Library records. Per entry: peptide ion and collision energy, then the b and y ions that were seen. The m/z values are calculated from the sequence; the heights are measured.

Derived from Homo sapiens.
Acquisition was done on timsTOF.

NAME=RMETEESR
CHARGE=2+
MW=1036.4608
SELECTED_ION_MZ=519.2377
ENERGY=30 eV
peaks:
[262.151,5322] [y2]
[391.194,6665] [y3]
[417.191,3655] [b3]
[518.239,2051] [b4]
[520.236,10000] [y4]
[621.284,3655] [y5]
[647.282,3589] [b5]
[750.326,4358] [y6]
[776.324,2244] [b6]
[863.356,1538] [b7]
[881.367,1410] [y7]
//

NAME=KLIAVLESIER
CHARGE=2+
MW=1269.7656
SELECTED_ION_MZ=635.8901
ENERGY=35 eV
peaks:
[355.270,8022] [b3]
[426.307,5522] [b4]
[504.278,5415] [y4]
[525.376,5000] [b5]
[633.320,9790] [y5]
[638.460,9585] [b6]
[746.404,10000] [y6]
[845.473,7915] [y7]
[916.510,5835] [y8]
[1029.594,7085] [y9]
[1142.678,7085] [y10]
//

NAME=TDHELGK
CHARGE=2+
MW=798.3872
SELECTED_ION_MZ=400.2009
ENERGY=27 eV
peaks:
[317.218,5649] [y3]
[446.261,5835] [y4]
[483.183,1019] [b4]
[583.320,10000] [y5]
[596.267,4075] [b5]
[698.347,7036] [y6]
//

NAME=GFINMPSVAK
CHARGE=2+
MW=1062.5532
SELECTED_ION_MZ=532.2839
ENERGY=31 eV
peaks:
[205.097,3506] [b2]
[317.218,1663] [y3]
[432.224,696] [b4]
[501.303,10000] [y5]
[563.265,270] [b5]
[632.344,764] [y6]
[746.387,1326] [y7]
[859.471,1101] [y8]
//

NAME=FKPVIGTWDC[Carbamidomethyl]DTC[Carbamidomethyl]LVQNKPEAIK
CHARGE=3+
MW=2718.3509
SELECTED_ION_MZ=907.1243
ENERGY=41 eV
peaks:
[260.197,3420] [y2]
[276.171,10000] [b2]
[373.223,5986] [b3]
[460.277,3027] [y4]
[465.266,3750] [b8(2+)]
[472.292,4277] [b4]
[513.801,5854] [y9(2+)]
[557.329,5791] [y5]
[585.376,3618] [b5]
[642.397,3618] [b6]
[650.358,7368] [y11(2+)]
[685.424,6250] [y6]
[743.445,9736] [b7]
[799.467,3289] [y7]
[838.411,5195] [y14(2+)]
[847.389,3223] [b14(2+)]
[896.923,5459] [b15(2+)]
[927.526,3618] [y8]
[929.524,2368] [b8]
[1017.974,5195] [b17(2+)]
[1026.594,4343] [y9]
[1039.488,4080] [y17(2+)]
[1044.551,3420] [b9]
[1067.998,3552] [y18(2+)]
[1124.541,6973] [y19(2+)]
[1139.678,1644] [y10]
[1174.075,3420] [y20(2+)]
[1222.601,7896] [y21(2+)]
[1230.588,4146] [b21(2+)]
[1299.709,592] [y11]
//

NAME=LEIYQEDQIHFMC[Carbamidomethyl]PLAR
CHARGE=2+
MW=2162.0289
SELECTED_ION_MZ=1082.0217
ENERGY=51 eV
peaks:
[456.293,7866] [y4]
[519.281,6992] [b4]
[616.324,10000] [y5]
[776.383,5244] [b6]
[891.409,2717] [b7]
[894.432,2330] [y7]
[1031.491,5630] [y8]
[1144.575,6309] [y9]
[1269.611,874] [b10]
[1387.661,1262] [y11]
[1416.679,7085] [b11]
//

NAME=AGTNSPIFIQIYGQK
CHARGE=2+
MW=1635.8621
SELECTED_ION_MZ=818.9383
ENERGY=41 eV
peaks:
[431.188,10000] [b5]
[495.256,3333] [y4]
[528.241,5928] [b6]
[641.325,2778] [b7]
[996.551,3057] [y8]
[1142.620,3057] [b11]
[1206.688,5742] [y10]
[1362.705,833] [b13]
[1407.763,926] [y12]
//

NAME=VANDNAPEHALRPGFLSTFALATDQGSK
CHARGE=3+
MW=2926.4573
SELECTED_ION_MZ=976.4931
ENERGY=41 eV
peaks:
[400.183,1631] [b4]
[419.225,5459] [y4]
[585.263,1277] [b6]
[644.823,5107] [b12(2+)]
[682.315,3403] [b7]
[820.420,5176] [y16(2+)]
[890.458,3972] [y9]
[898.471,4397] [y17(2+)]
[945.977,8936] [b18(2+)]
[948.417,10000] [b9]
[955.013,4397] [y18(2+)]
[990.531,4680] [y19(2+)]
[1111.571,4822] [b21(2+)]
[1138.574,2340] [y11]
[1172.108,6948] [y22(2+)]
[1207.627,2057] [y23(2+)]
[1255.127,8013] [b24(2+)]
[1264.648,3120] [y24(2+)]
//

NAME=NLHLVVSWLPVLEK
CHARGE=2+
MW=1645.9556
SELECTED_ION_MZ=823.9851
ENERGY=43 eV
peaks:
[365.193,4087] [b3]
[577.346,10000] [b5]
[585.361,7046] [y5]
[698.445,2957] [y6]
[949.525,2201] [b8]
[971.556,1887] [y8]
[1070.625,2705] [y9]
[1169.693,1132] [y10]
[1419.836,2264] [y12]
//

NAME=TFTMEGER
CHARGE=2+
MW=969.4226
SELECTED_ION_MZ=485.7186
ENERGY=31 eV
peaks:
[304.162,1500] [y2]
[361.183,2206] [y3]
[490.226,1412] [y4]
[621.266,2383] [y5]
[722.314,10000] [y6]
[869.382,2793] [y7]
//

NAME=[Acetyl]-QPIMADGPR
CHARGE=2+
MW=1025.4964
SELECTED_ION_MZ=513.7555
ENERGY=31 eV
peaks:
[175.119,3369] [y1]
[268.129,2396] [b2]
[272.172,10000] [y2]
[444.220,3577] [y4]
[515.257,3369] [y5]
[583.291,1736] [b5]
[646.298,3923] [y6]
//

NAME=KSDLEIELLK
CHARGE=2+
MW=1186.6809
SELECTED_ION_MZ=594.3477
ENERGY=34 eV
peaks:
[373.281,10000] [y3]
[573.288,8423] [b5]
[615.408,3894] [y5]
[686.372,9263] [b6]
[744.450,6631] [y6]
[815.415,2421] [b7]
[857.534,3579] [y7]
[928.499,2947] [b8]
[972.561,2421] [y8]
[1041.583,5054] [b9]
[1059.593,6631] [y9]
//

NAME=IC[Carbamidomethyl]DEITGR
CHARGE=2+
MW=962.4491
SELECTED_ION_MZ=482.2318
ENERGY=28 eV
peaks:
[333.188,4785] [y3]
[389.149,4968] [b3]
[446.272,10000] [y4]
[518.192,2393] [b4]
[575.315,6133] [y5]
[690.342,7793] [y6]
[850.372,7974] [y7]
//

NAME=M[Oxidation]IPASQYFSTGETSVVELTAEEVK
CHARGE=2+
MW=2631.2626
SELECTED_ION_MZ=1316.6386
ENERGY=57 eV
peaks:
[261.127,10000] [b2]
[375.224,5825] [y3]
[504.266,7803] [y4]
[516.249,9668] [b5]
[575.304,5054] [y5]
[644.307,5054] [b6]
[789.435,3955] [y7]
[807.371,4834] [b7]
[954.439,2966] [b8]
[1017.546,7144] [y9]
[1429.630,1208] [b13]
[1516.662,6704] [b14]
//